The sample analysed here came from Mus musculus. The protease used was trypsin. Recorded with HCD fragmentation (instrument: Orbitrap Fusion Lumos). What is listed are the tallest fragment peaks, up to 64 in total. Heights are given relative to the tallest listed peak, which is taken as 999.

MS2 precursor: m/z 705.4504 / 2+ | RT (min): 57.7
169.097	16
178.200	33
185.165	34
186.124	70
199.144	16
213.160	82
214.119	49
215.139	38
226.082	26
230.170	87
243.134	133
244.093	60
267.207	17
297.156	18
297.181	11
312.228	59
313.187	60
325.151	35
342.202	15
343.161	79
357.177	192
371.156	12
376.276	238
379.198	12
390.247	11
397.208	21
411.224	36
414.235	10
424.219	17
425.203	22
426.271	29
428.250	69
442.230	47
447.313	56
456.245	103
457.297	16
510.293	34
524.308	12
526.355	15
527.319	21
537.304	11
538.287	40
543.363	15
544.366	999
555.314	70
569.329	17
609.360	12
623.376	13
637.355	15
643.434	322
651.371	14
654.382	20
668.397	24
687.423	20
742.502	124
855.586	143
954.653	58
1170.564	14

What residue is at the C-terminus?
K = lysine.

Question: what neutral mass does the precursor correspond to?
M = (m/z − 1.00728) × 2 = 1408.886 Da.

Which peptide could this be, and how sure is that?
IENVVLVVPAK(tmt)
Confidence: 0.99

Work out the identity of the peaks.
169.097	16 internal PA
178.200	33 none
185.165	34 internal VL-CO
186.124	70 internal NV-CO
199.144	16 internal VV
213.160	82 internal VL
214.119	49 internal NV
215.139	38 a2
226.082	26 internal EN-H2O
230.170	87 tag ion
243.134	133 b2
244.093	60 internal EN
267.207	17 none
297.156	18 none
297.181	11 none
312.228	59 internal VVL
313.187	60 internal NVV
325.151	35 internal ENV-H2O
342.202	15 none
343.161	79 internal ENV
357.177	192 b3
371.156	12 none
376.276	238 y1
379.198	12 none
390.247	11 none
397.208	21 none
411.224	36 none
414.235	10 none
424.219	17 none
425.203	22 none
426.271	29 internal NVVL
428.250	69 a4
442.230	47 internal ENVV
447.313	56 y2
456.245	103 b4
457.297	16 none
510.293	34 none
524.308	12 none
526.355	15 y3-H2O
527.319	21 a5
537.304	11 b5-H2O
538.287	40 b5-NH3
543.363	15 none
544.366	999 y3
555.314	70 b5
569.329	17 none
609.360	12 none
623.376	13 none
637.355	15 none
643.434	322 y4
651.371	14 b6-NH3
654.382	20 none
668.397	24 b6
687.423	20 none
742.502	124 y5
855.586	143 y6
954.653	58 y7
1170.564	14 none

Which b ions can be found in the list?
b2, b3, b4, b5 and b6.

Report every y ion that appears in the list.
y1, y2, y3, y4, y5, y6 and y7.

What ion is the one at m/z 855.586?
At m/z 855.586: y6, corresponding to the last 6 residues (LVVPAK), charge 1+.

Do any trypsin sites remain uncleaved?
None were missed.